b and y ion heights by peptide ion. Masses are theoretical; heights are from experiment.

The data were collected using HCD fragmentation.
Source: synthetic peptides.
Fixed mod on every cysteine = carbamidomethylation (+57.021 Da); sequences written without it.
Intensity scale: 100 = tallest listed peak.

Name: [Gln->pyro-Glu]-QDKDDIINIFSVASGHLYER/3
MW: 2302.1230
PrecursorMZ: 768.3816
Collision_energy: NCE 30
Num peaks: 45
175.119 25 y1
304.162 8 y2
355.161 6 b3
359.188 20 y5^2
387.698 10 y6^2
406.195 10 b7^2
431.214 24 y7^2
463.217 15 b8^2
466.733 32 y8^2
467.225 33 y3
470.188 26 b4
516.267 19 y9^2
519.759 30 b9^2
559.783 30 y10^2
580.309 22 y4
585.215 36 b5
593.293 10 b10^2
633.317 41 y11^2
636.809 14 b11^2
689.859 12 y12^2
698.299 50 b6
717.368 21 y5
721.862 2 b13^2
746.881 30 y13^2
765.378 3 b14^2
774.389 46 y6
803.423 32 y14^2
811.383 35 b7
859.965 12 y15^2
861.421 88 y7
862.418 39 b16^2
917.478 10 y16^2
918.960 4 b17^2
925.426 67 b8
932.458 100 y8
974.992 8 y17^2
1031.527 31 y9
1038.510 35 b9
1065.013 3 b19^2
1118.559 73 y10
1185.579 6 b10
1265.627 35 y11
1272.611 9 b11
1371.679 2 b12
1492.754 3 y13

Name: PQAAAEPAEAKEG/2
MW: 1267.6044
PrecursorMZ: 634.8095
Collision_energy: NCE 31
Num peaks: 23
205.082 2 y2
226.119 100 b2
297.156 52 b3
333.177 24 y3
368.193 31 b4
404.214 24 y4
439.230 16 b5
533.257 7 y5
568.273 44 b6
586.283 3 y12^2
597.293 22 b12^2
604.294 3 y6
665.325 3 b7
701.346 63 y7
736.362 8 b8
830.389 12 y8
865.405 15 b9
901.426 19 y9
936.442 20 b10
972.463 22 y10
1043.500 58 y11
1064.537 3 b11
1171.559 5 y12

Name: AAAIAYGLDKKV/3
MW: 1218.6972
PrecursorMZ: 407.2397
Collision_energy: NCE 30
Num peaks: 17
118.086 15 y1
143.081 100 b2
214.119 21 b3
246.181 36 y2
327.203 11 b4
330.208 7 y6^2
374.276 39 y3
411.740 39 y7^2
447.258 44 y8^2
489.303 19 y4
503.800 20 y9^2
539.319 17 y10^2
574.837 7 y11^2
602.387 13 y5
659.409 68 y6
822.472 54 y7
893.509 85 y8

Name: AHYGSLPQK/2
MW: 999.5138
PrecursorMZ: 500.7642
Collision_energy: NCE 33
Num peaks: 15
147.113 14 y1
209.103 100 b2
275.171 7 y2
372.167 20 b3
372.224 80 y3
429.188 4 b4
465.246 26 y8^2
485.308 4 y4
516.220 6 b5
572.340 3 y5
629.304 12 b6
629.362 15 y6
726.357 1 b7
792.425 51 y7
854.416 2 b8

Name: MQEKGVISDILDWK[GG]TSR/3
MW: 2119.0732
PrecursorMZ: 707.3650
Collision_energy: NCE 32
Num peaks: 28
175.119 11 y1
260.106 13 b2
262.151 7 y2
363.199 29 y3
389.149 7 b3
393.713 3 b7^2
396.212 13 y5^2
453.725 5 y6^2
494.742 27 b9^2
510.267 6 y7^2
517.244 3 b4
551.284 5 b10^2
574.265 4 b5
605.337 37 y4
665.340 2 b12^2
673.334 18 b6
786.418 15 b7
791.416 61 y5
866.473 4 y14^2
873.450 5 b8
906.443 100 y6
988.477 56 b9
1019.527 47 y7
1101.561 16 b10
1132.611 5 y8
1247.638 4 y9
1329.672 5 b12
1334.670 6 y10

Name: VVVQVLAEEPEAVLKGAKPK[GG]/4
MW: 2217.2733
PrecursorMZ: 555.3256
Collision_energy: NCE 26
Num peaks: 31
199.144 22 b2
261.156 7 y1
298.213 7 b3
371.732 2 y6^2
417.919 28 y11^3
426.271 43 b4
428.274 6 y7^2
477.808 2 y8^2
486.303 2 y3
513.327 7 y9^2
525.340 69 b5
527.626 1 y14^3
557.341 1 y4
565.321 1 y15^3
577.848 5 y10^2
614.362 16 y5
626.375 100 y11^2
638.424 22 b6
690.896 20 y12^2
709.461 13 b7
755.417 23 y13^2
790.936 35 y14^2
838.503 9 b8
847.478 4 y15^2
855.541 6 y7
897.012 2 y16^2
954.609 2 y8
967.546 2 b9
1010.576 1 y18^2
1025.647 1 y9
1251.742 2 y11

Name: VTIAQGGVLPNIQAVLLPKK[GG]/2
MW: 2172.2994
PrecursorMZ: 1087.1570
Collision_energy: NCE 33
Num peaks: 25
201.123 7 b2
261.156 1 y1
314.207 4 b3
385.245 8 b4
389.251 6 y2
486.303 100 y3
513.303 3 b5
570.325 3 b6
599.388 21 y4
627.346 7 b7
667.911 4 y11^2
712.472 15 y5
724.453 3 y12^2
726.414 8 b8
811.540 6 y6
839.499 3 b9
882.577 7 y7
1010.636 5 y8
1123.720 4 y9
1163.678 2 b12
1334.815 58 y11
1447.900 18 y12
1546.968 4 y13
1603.989 4 y14
1661.011 10 y15

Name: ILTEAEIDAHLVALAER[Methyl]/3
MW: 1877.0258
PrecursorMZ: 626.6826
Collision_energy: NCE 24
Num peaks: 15
227.175 17 b2
328.223 3 b3
457.266 1 b4
497.296 4 y9^2
554.809 2 y10^2
573.336 3 y5
611.351 4 y11^2
672.404 3 y6
675.872 8 y12^2
711.391 18 y13^2
775.912 14 y14^2
785.488 2 y7
826.436 100 y15^2
882.978 12 y16^2
1108.611 1 y10

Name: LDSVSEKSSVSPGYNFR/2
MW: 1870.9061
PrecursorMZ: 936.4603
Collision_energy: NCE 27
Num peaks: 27
175.119 11 y1
229.118 11 b2
316.150 26 b3
415.219 5 b4
436.230 11 y3
502.251 5 b5
621.317 16 y11^2
631.293 11 b6
656.315 5 y5
685.839 5 y12^2
729.355 26 y13^2
753.368 89 y6
759.388 16 b7
778.889 11 y14^2
822.405 79 y15^2
840.400 89 y7
846.420 26 b8
879.918 11 y16^2
933.452 11 b9
939.468 26 y8
1026.500 42 y9
1032.521 21 b10
1113.532 100 y10
1119.553 21 b11
1241.627 37 y11
1370.670 11 y12
1457.702 26 y13

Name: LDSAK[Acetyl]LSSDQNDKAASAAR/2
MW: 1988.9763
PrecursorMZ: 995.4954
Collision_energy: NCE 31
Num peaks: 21
175.119 5 y1
229.118 4 b2
316.150 7 b3
404.225 27 y4
475.262 16 y5
546.299 16 y6
557.293 22 b5
617.295 5 y12^2
660.811 12 y13^2
674.394 29 y7
717.353 15 y14^2
789.421 5 y8
802.405 32 y15^2
837.924 13 y16^2
881.440 27 y17^2
903.464 15 y9
1031.523 24 y10
1146.550 20 y11
1233.582 33 y12
1320.614 100 y13
1433.698 51 y14